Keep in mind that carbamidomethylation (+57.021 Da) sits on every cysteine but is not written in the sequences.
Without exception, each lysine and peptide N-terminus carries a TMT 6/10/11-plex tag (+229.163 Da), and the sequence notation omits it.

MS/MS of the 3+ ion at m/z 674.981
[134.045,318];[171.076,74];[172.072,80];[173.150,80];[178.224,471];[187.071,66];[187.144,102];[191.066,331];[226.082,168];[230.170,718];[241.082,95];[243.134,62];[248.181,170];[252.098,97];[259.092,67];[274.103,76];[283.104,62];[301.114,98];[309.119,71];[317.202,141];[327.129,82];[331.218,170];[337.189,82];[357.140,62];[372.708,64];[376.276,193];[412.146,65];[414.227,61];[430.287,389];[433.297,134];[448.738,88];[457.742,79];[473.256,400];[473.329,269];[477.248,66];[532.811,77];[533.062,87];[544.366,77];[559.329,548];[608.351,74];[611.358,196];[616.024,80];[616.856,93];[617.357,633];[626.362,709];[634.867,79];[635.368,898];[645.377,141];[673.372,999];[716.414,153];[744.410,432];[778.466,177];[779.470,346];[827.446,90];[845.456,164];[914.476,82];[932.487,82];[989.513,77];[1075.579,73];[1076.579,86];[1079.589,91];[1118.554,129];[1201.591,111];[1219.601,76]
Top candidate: TVENATSGETLEENGAGD (prob. 99%)
Mods: only the fixed ones
Elemental formula: C78[13C]4H132N21[15N]O37
Matched intensity: 42%
Bonds covered: 12 of 17
From protein: Proliferation-associated protein 2G4 (Pa2g4, P50580)
Protein positions: 377-394
Organism: Mus musculus
Observed mass: 2021.921 Da
Fragment assignments: 134.045 -> y1, 191.066 -> y2, 331.218 -> b1, 430.287 -> b2, 559.329 -> b3, 673.372 -> b4, 744.410 -> b5, 845.456 -> b6, 932.487 -> b7, 989.513 -> b8, 1118.554 -> b9, 1219.601 -> b10, 301.114 -> y4-H2O, 827.446 -> b6-H2O, 914.476 -> b7-H2O, 1201.591 -> b10-H2O, 645.377 -> a4, 716.414 -> a5, 274.103 -> int. SGE, 230.170 -> cleaved tag

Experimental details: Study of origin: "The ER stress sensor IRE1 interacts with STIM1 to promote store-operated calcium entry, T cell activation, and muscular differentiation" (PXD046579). The sample analysed here came from Mus musculus. The sample: strain: mouse embryonic fibroblasts; material: cells; medium: 25 mM glucose medium; extract: Fe-NTA phosphopeptide enrichment; mixed genotypes: IRE1 knockout and IRE1 knockout with IRE1-HA re-expression. The proteins underwent trypsin digestion. These are HCD spectra acquired on Orbitrap Fusion Lumos.